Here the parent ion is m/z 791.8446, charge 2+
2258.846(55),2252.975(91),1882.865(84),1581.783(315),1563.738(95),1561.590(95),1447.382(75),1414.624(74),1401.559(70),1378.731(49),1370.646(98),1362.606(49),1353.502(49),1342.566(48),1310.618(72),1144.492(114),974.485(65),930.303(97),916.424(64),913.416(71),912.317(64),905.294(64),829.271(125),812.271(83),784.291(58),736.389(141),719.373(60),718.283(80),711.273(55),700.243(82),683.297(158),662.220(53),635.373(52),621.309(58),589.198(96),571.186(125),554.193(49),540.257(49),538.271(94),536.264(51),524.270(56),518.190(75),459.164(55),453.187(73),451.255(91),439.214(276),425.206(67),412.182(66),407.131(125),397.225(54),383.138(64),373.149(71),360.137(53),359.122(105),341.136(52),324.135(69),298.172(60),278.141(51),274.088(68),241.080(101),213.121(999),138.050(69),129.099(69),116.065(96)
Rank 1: DNEETEETPVPEPP (90%)
Modifications: none | Formula: C66H99N15O30 | Calculated monoisotopic mass: 1581.6682 Da | Error: +4.1 ppm | Intensity explained: 41% | Residues whose order the peaks leave open: D1-E3, E4-T5, T8-P9, P11-E12
Peak assignments: 116.065 -> y1+, 213.121 -> y2+, 298.172 -> internal TPV, 359.122 -> b3+, 360.137 -> internal EET, 439.214 -> y4+, 538.271 -> y5+, 571.186 -> b5-H2O+, 589.198 -> b5+, 700.243 -> b6-H2O+, 736.389 -> y7+, 829.271 -> b7-H2O+, 930.303 -> b8-H2O+, 1144.492 -> b10+, 1353.502 -> b12-NH3+

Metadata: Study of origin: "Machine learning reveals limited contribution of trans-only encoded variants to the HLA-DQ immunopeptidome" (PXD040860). The sample originates from Homo sapiens. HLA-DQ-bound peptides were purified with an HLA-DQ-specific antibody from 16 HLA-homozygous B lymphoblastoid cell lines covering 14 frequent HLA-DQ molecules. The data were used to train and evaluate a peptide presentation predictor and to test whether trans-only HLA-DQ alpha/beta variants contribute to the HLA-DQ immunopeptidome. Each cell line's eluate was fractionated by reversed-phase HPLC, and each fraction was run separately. HLA-DQ affinity purification with SPVL3 antibody from cell pellets, acid elution, offline C18 RP-HPLC fractionation at pH 2 (2-min fractions), with iRT peptides added; nanoLC C18 gradient, TripleTOF 5600, positive mode IDA with CID. Sample conditions: run type: fraction series; strain: IHW09031; material: HLA-homozygous B lymphoblastoid cells; medium: RPMI with 15% fetal bovine serum and sodium pyruvate; extract: HLA-DQ-bound peptides (SPVL3 antibody affinity eluate); fraction: RP-HPLC fraction 18. Measurement was carried out with no protease digestion. The instrument in this experiment was TripleTOF 5600.